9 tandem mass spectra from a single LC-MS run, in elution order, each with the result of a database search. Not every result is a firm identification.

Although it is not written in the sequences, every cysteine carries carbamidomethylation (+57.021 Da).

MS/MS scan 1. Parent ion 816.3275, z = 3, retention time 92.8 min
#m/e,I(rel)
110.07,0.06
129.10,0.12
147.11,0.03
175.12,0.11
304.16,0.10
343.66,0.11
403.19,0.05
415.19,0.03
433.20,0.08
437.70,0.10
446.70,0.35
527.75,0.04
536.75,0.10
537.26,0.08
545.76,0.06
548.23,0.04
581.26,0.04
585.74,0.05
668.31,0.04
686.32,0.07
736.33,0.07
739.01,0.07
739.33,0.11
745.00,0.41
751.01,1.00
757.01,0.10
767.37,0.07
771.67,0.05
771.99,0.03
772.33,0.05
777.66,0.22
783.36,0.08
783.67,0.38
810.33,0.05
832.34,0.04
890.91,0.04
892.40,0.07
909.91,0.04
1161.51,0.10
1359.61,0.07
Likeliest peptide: ERERDHS(ph)PTPSVFNS(ph)DEER
Chance of being right: 60%
Other candidates: ERERDHS(ph)PTPS(ph)VFNSDEER, 35%; ERERDHS(ph)PT(ph)PSVFNSDEER, 5%
These differ only in where the modification sits.
Marked peaks for the leading candidate: 175.12: y1+, 304.16: y2+, 433.20: y3+, 548.23: y4+, 415.19: b3+, 686.32: b5+, 343.66: b5++, 1161.51: y10-H3PO4+, 581.26: y10-H3PO4++, 1359.61: y12-H3PO4+, 832.34: y14-H3PO4++, 668.31: b5-H2O+, 403.19: b6-H2O++, 892.40: b7-H3PO4+, 446.70: b7-H3PO4++, 545.76: b9-H3PO4++, 585.74: b9-H2O++, 783.67: precursor-H3PO4+++, 810.33: precursor-H2O+++, 110.07: imm. H

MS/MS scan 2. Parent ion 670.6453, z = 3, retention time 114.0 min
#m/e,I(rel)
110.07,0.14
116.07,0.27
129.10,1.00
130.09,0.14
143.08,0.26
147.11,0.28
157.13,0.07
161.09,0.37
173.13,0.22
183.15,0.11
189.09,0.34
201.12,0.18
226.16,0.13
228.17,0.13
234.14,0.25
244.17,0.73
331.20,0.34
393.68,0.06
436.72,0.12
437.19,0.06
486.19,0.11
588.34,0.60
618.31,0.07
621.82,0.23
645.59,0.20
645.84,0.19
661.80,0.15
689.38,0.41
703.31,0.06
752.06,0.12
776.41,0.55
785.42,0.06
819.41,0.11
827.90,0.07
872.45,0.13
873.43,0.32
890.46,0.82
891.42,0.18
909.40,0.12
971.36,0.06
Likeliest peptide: STPSHGS(ph)VSSLNSTGSLSPK
Chance of being right: 35%
Other candidates: STPSHGSVS(ph)SLNSTGSLSPK, 25%; STPS(ph)HGSVSSLNSTGSLSPK, 20%; something unlisted, 20%
These differ only in where the modification sits.
Marked peaks for the leading candidate: 147.11: y1+, 244.17: y2+, 331.20: y3+, 588.34: y6+, 689.38: y7+, 776.41: y8+, 890.46: y9+, 189.09: b2+, 129.10: y1-H2O+, 130.09: y1-NH3+, 226.16: y2-H2O+, 872.45: y9-H2O+, 873.43: y9-NH3+, 436.72: y9-H2O++, 909.40: b10-H3PO4+, 161.09: a2+, 173.13: int. SL-CO, 201.12: int. SL, 110.07: imm. H

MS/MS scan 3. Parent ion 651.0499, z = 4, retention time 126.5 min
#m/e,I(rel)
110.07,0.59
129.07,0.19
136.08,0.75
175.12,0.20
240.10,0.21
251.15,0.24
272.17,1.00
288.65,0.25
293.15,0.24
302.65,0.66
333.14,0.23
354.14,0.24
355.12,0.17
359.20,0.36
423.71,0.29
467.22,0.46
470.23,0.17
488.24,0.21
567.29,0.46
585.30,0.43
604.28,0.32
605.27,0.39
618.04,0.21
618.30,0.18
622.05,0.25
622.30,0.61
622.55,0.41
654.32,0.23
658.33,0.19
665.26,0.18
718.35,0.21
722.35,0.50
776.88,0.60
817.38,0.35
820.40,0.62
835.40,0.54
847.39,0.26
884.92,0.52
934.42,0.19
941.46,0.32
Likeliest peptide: QQDLHLESPQRQPEYS(ph)PESPR
Chance of being right: 95%
Marked peaks: 175.12: y1+, 272.17: y2+, 359.20: y3+, 488.24: y4+, 585.30: y5+, 293.15: y5++, 622.30: b5+, 470.23: y4-H2O+, 567.29: y5-H2O+, 654.32: y6-H3PO4+, 817.38: y7-H3PO4+, 776.88: y13-H3PO4++, 820.40: y14-H3PO4++, 884.92: y15-H3PO4++, 941.46: y16-H3PO4++, 240.10: b2-NH3+, 354.14: b3-H2O+, 355.12: b3-NH3+, 467.22: b4-H2O+, 604.28: b5-H2O+, 605.27: b5-NH3+, 302.65: b5-H2O++, 718.35: b6-NH3+, 847.39: b7-NH3+, 423.71: b7-H2O++, 934.42: b8-NH3+, 658.33: b11-NH3++, 722.35: b12-NH3++, 835.40: b14-NH3++, 251.15: int. LH, 110.07: imm. H, 136.08: imm. Y

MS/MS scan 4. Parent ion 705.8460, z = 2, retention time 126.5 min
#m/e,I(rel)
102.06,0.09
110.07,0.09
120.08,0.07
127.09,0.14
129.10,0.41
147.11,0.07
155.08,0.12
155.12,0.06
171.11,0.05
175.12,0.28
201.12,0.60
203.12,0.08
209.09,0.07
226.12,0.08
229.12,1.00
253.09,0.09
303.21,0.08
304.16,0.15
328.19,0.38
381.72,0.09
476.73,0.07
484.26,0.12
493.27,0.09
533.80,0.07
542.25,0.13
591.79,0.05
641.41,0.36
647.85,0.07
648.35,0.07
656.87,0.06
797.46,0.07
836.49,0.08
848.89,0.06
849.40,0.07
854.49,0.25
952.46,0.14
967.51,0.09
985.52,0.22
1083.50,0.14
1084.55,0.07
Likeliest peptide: DLVMGSS(ph)PQLKR
Chance of being right: 90%
Other candidates: DLVMGS(ph)SPQLKR, 10%
These differ only in where the modification sits.
Marked peaks for the leading candidate: 175.12: y1+, 303.21: y2+, 641.41: y5+, 952.46: y8+, 476.73: y8++, 1083.50: y9+, 542.25: y9++, 591.79: y10++, 229.12: b2+, 328.19: b3+, 797.46: y7-H3PO4+, 854.49: y8-H3PO4+, 985.52: y9-H3PO4+, 493.27: y9-H3PO4++, 201.12: a2+, 226.12: int. PQ

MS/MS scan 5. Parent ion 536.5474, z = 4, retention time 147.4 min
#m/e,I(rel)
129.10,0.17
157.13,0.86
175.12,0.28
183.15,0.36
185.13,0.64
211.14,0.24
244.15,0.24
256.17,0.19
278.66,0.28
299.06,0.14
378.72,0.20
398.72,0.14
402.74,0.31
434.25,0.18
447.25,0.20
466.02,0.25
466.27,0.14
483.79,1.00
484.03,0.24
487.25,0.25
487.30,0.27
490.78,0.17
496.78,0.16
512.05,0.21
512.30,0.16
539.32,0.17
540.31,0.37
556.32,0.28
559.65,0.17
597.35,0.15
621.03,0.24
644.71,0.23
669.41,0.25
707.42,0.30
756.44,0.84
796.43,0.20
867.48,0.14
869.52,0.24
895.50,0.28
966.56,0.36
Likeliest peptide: LAALKRPDDVPLSLS(ph)PSKR
Chance of being right: 99%
Marked peaks: 175.12: y1+, 487.30: y4+, 244.15: y4++, 185.13: b2+, 256.17: b3+, 490.78: b9++, 540.31: b10++, 556.32: y5-H3PO4+, 278.66: y5-H3PO4++, 669.41: y6-H3PO4+, 756.44: y7-H3PO4+, 378.72: y7-H3PO4++, 869.52: y8-H3PO4+, 483.79: y9-H3PO4++, 157.13: a2+, 512.05: precursor-H3PO4++++, 183.15: int. PL-CO, 211.14: int. PL, 512.30: precursor-H3PO4++++ 13C

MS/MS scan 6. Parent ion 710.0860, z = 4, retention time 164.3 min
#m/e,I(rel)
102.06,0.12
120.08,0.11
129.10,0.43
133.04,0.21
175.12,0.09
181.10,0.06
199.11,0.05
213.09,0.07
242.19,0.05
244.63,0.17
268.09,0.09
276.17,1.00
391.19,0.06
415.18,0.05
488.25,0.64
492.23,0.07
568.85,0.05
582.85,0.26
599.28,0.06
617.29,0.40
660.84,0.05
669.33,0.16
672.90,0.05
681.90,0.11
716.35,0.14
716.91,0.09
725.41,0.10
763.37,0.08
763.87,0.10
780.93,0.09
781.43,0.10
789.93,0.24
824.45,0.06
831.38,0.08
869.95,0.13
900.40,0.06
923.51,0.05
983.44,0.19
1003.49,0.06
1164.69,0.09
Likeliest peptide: KLGPGRPLPTFPTSECTS(ph)DVEPDTR
Chance of being right: 95%
Other candidates: KLGPGRPLPTFPTSECT(ph)SDVEPDTR, 5%
These differ only in where the modification sits.
Marked peaks for the leading candidate: 175.12: y1+, 276.17: y2+, 391.19: y3+, 488.25: y4+, 244.63: y4++, 617.29: y5+, 716.35: y6+, 831.38: y7+, 242.19: b2+, 1164.69: b11+, 582.85: b11++, 681.90: b13++, 725.41: b14++, 789.93: b15++, 869.95: b16++, 599.28: y5-H2O+, 900.40: y8-H3PO4+, 672.90: b13-H2O++, 780.93: b15-H2O++, 181.10: int. PT-H2O, 199.11: int. PT, 213.09: int. PD, 415.18: int. PTSE, 102.06: imm. E, 120.08: imm. F, 133.04: imm. C(cam), 781.43: b15-H2O++ 13C

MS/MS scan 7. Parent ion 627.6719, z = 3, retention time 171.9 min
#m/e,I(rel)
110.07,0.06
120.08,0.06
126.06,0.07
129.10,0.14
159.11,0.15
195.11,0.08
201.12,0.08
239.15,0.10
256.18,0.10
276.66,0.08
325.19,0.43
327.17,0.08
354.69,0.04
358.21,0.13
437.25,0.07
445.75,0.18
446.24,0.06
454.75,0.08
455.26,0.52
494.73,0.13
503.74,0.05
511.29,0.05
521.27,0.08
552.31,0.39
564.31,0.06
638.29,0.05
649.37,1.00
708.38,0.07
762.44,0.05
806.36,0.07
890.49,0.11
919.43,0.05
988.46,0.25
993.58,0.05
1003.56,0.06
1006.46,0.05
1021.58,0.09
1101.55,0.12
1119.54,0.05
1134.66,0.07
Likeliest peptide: VRPAS(ph)TGGLSLLPPPPGGK
Chance of being right: 65%
Other candidates: VRPAST(ph)GGLSLLPPPPGGK, 35%
These differ only in where the modification sits.
Marked peaks for the leading candidate: 358.21: y4+, 455.26: y5+, 552.31: y6+, 276.66: y6++, 649.37: y7+, 325.19: y7++, 762.44: y8+, 256.18: b2+, 806.36: b8+, 919.43: b9+, 1006.46: b10+, 503.74: b10++, 1119.54: b11+, 129.10: y1-H2O+, 239.15: b2-NH3+, 120.08: b2-NH3++, 708.38: b8-H3PO4+, 354.69: b8-H3PO4++, 988.46: b10-H2O+, 454.75: b10-H3PO4++, 494.73: b10-H2O++, 1021.58: b11-H3PO4+, 1101.55: b11-H2O+, 511.29: b11-H3PO4++, 1134.66: b12-H3PO4+, 195.11: int. PP, 201.12: int. LS, 446.24: int. PPPPG

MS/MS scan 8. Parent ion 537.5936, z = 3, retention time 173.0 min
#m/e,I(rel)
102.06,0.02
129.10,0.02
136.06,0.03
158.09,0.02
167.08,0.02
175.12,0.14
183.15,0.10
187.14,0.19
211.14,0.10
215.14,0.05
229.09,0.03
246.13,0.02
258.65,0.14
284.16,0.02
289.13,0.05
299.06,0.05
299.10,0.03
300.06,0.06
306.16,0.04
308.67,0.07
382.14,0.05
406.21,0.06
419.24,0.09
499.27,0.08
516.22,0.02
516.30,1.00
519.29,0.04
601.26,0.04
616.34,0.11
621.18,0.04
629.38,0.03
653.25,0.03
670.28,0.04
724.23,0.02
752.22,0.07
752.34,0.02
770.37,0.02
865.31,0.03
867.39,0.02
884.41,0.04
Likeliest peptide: TIS(ph)PSTSNNIPLMR
Chance of being right: 90%
Marked peaks: 175.12: y1+, 306.16: y2+, 419.24: y3+, 516.30: y4+, 258.65: y4++, 629.38: y5+, 215.14: b2+, 382.14: b3+, 158.09: y1-NH3+, 289.13: y2-NH3+, 499.27: y4-NH3+, 284.16: b3-H3PO4+, 770.37: b8-H3PO4+, 884.41: b9-H3PO4+, 187.14: a2+, 183.15: int. IP-CO, 211.14: int. IP, 229.09: int. NN, 601.26: int. PSTSNN

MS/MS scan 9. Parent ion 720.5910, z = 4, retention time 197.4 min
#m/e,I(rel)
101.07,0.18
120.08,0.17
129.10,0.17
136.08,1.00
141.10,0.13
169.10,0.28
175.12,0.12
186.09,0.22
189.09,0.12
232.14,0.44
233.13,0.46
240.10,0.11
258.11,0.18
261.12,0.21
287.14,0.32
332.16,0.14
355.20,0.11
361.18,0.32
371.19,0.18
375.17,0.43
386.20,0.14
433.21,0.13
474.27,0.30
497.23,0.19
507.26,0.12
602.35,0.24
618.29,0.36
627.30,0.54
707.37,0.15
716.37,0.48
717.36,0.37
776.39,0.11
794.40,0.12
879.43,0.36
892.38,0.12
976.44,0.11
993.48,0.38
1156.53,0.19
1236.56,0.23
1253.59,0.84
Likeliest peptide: TSSISGPLS(ph)PAYTGQVPYNYNQLEGR
Chance of being right: 45%
Other candidates: TSS(ph)ISGPLSPAYTGQVPYNYNQLEGR, 25%; TSSIS(ph)GPLSPAYTGQVPYNYNQLEGR, 10%; something unlisted, 20%
These differ only in where the modification sits.
Marked peaks for the leading candidate: 175.12: y1+, 232.14: y2+, 361.18: y3+, 474.27: y4+, 716.37: y6+, 879.43: y7+, 993.48: y8+, 497.23: y8++, 1156.53: y9+, 1253.59: y10+, 627.30: y10++, 189.09: b2+, 976.44: y8-NH3+, 1236.56: y10-NH3+, 618.29: y10-H2O++, 258.11: b3-H2O+, 371.19: b4-H2O+, 892.38: b9-H2O+, 141.10: int. PA-CO, 169.10: int. PA, 186.09: int. GQ, 233.13: int. PY-CO, 261.12: int. PY, 287.14: int. TGQ, 332.16: int. PAY, 355.20: int. ISGP, 375.17: int. PYN, 386.20: int. TGQV, 433.21: int. PAYT, 101.07: imm. Q, 136.08: imm. Y

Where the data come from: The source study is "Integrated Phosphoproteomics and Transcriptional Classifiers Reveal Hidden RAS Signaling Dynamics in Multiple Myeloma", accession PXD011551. The sample was taken from Homo sapiens. The sample: health: multiple myeloma; strain: MM.1S; extract: phosphopeptide enrichment (Fe3+-IMAC). Digest: trypsin. Peptides were fragmented with HCD and the spectra were recorded on Q Exactive Plus.